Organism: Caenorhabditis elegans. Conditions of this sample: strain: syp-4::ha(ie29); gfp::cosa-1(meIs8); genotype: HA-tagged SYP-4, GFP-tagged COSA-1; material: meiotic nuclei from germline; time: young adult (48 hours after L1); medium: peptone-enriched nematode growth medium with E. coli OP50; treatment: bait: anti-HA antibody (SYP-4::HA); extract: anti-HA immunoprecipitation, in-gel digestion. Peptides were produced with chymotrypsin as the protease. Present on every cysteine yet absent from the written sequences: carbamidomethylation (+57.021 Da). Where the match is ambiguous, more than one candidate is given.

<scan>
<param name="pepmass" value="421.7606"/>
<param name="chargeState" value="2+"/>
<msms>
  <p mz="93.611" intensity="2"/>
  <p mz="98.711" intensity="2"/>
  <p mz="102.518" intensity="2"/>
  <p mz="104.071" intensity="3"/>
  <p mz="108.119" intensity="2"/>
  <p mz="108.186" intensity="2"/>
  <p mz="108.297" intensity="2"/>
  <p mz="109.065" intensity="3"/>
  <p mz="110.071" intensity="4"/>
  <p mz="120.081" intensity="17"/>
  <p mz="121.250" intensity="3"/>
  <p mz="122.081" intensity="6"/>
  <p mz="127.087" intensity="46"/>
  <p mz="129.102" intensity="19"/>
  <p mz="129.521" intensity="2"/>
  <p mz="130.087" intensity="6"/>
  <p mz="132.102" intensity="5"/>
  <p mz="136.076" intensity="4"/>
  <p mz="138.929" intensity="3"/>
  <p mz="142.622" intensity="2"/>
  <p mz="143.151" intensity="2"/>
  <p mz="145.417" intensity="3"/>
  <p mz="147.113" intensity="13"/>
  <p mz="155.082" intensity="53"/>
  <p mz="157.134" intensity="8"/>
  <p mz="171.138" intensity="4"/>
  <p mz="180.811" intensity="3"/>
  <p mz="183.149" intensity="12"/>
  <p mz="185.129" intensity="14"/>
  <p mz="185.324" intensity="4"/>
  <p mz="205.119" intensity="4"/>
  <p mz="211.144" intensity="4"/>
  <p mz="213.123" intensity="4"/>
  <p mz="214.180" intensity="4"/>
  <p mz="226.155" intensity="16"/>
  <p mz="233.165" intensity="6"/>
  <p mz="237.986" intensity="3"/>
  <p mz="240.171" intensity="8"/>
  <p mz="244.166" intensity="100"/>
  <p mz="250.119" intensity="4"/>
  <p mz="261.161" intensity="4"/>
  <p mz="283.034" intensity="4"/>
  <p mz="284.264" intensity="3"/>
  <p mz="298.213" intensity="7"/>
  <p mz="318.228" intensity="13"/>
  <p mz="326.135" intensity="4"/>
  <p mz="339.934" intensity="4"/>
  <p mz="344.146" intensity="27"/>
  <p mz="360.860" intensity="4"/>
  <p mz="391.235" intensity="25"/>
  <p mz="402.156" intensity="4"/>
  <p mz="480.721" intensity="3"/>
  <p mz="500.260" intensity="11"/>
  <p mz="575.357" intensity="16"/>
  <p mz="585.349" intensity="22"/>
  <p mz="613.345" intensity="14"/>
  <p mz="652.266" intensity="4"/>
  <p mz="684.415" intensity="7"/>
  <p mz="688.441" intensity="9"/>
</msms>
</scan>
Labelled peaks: y1 (147.113), y2 (244.166), y3 (391.235), y5 (575.357), y6 (688.441), b2 (155.082), y1-H2O (129.102), y1-NH3 (130.087), y2-H2O (226.155), a2 (127.087), a3 (240.171), internal IA-CO (157.134), internal PI-CO (183.149), internal IA (185.129), internal PI (211.144), internal LF-CO (233.165), internal LF (261.161), internal IAL (298.213), immonium F (120.081)
Peptide: GPIALFPK (confidence 99%)
Modified residues: none
Formula: C42H67N9O9
Error: +0.6 ppm
Explained intensity: 65%
Bonds covered: 5 of 7
Protein's organism: Caenorhabditis elegans
Measured neutral mass: 841.507 Da
Cleavage: one end was not made by the enzyme
Order not fixed by the main ion series: G1-P2, A4-L5